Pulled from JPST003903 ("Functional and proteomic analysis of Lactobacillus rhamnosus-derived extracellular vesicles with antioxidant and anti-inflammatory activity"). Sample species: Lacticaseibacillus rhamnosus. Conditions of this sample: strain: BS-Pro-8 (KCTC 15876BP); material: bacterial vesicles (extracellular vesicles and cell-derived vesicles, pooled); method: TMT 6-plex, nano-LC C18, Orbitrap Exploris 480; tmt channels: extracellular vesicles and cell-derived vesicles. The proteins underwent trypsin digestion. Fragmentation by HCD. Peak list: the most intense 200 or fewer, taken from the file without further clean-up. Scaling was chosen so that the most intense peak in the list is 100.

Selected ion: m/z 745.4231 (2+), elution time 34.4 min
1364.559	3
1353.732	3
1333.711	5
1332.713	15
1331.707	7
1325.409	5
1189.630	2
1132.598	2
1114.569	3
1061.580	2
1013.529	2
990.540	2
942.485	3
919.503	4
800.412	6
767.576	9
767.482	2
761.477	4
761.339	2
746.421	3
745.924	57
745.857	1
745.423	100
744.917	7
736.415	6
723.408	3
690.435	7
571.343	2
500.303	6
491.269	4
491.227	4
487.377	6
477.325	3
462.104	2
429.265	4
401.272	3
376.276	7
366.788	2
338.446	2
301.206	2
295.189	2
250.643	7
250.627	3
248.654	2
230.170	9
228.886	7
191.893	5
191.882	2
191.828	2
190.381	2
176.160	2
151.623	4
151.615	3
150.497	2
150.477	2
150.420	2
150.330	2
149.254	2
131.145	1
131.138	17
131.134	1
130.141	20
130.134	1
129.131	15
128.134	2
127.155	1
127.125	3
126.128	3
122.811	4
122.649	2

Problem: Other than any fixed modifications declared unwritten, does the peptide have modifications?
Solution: Yes, report a TMT 6/10/11-plex tag on the N-terminus and a TMT 6/10/11-plex tag on K13.

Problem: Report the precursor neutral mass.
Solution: 1488.832 Da, obtained as 2 × (m/z − 1.00728).

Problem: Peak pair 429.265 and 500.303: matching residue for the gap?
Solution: Gap of 71.038 observed, consistent with residue mass 71.037 for alanine (A).

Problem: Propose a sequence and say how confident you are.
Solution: [TMT6plex]-AGAAAGGDAAATK[TMT6plex]
How sure: confident, 99%

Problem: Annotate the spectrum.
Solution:
126.128 reporter ion
127.125 reporter ion
128.134 reporter ion
129.131 reporter ion
130.134 reporter ion
130.141 reporter ion
131.134 reporter ion
131.138 reporter ion
131.145 reporter ion
230.170 intact tag
301.206 b1
376.276 y1
401.272 a3
429.265 b3
477.325 y2
500.303 b4
571.343 b5
690.435 y5
736.415 p-H2O 2+
745.423 p 2+
745.924 p 2+ isotope
746.421 p 2+ 2nd isotope
800.412 b8
919.503 y8
942.485 b10
990.540 y9
1013.529 b11
1061.580 y10
1114.569 b12
1189.630 y12

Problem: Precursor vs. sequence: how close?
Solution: That is an error of +1.0 ppm, since the calculated m/z is 745.4224.